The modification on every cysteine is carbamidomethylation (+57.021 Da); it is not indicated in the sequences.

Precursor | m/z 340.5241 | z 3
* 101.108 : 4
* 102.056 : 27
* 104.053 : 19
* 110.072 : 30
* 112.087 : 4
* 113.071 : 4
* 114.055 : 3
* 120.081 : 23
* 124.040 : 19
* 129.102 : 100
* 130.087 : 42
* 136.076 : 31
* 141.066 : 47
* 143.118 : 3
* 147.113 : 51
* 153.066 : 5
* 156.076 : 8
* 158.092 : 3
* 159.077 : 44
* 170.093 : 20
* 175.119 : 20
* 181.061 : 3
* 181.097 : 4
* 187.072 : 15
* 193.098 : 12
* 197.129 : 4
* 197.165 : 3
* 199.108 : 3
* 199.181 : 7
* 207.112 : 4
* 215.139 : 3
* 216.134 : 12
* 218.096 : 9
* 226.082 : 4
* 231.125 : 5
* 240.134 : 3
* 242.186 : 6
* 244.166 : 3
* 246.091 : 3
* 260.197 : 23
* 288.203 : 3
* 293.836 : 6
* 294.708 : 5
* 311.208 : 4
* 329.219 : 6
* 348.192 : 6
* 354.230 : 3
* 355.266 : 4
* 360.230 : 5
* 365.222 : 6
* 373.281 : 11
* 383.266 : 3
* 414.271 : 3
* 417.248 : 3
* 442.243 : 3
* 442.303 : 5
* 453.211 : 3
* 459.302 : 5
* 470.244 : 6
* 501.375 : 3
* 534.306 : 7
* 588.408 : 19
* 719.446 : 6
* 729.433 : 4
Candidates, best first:
* GENMSKILK (very high, 99%)
Mods: none
Molecular formula: C43H78N12O14S
Error: +2.3 ppm
Matched intensity: 53%
Protein match: Asparagine--tRNA ligase, cytoplasmic (NARS1, O43776)
Position in protein: 239-247
Observed mass: 1018.550 Da
Order not shown by the fragments: G1-E2
Interpreted peaks: 101.11 = K immonium; 102.06 = E immonium; 104.05 = M immonium; 129.10 = y1-H2O; 130.09 = y1-NH3; 147.11 = y1; 159.08 = a2; 187.07 = b2; 242.19 = y2-H2O; 260.20 = y2; 294.71 = y5(2+); 311.21 = int. SKI-H2O; 329.22 = int. SKI; 360.23 = y6(2+); 373.28 = y3; 417.25 = y7(2+); 442.30 = int. SKIL; 501.38 = y4; 588.41 = y5; 719.45 = y6

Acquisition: Sample species: Homo sapiens. Experimental condition: material: cells; extract: streptavidin-enriched probe-labelled cysteine peptides; method: light/heavy isotopic azido-biotin labelling, quantification. The proteins underwent trypsin digestion. MS/MS fragmentation: HCD.